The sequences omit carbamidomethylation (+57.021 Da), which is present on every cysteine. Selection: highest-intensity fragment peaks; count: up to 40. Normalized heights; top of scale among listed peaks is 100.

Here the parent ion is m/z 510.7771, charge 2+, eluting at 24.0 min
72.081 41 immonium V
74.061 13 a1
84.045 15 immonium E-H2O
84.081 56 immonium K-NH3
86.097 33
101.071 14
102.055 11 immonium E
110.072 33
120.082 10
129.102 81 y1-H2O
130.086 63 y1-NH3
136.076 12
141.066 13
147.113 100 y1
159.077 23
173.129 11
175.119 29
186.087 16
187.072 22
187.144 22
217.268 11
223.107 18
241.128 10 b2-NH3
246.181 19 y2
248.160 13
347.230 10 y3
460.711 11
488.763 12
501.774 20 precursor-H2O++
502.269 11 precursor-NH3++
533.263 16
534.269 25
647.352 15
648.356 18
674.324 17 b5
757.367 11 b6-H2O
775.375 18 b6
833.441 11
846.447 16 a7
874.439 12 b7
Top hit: TRTWETVK
Confidence: probable, 90%
Mods: none | Theoretical neutral mass: 1019.5400 Da | Precursor mass error: -0.3 ppm | Backbone bonds with an ion: 3 of 7 | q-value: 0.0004 | Taxon: Mus musculus | Measured neutral mass: 1019.540 Da

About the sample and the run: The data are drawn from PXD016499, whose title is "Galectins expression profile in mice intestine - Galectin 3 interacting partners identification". Material from Mus musculus was analysed. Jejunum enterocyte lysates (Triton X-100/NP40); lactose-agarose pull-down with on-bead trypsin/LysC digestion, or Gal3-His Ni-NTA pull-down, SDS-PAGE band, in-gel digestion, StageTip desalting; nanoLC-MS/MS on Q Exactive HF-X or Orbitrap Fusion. Sample conditions: strain: C57BL/6; material: jejunum enterocytes. enzyme=trypsin. Fragmented using HCD.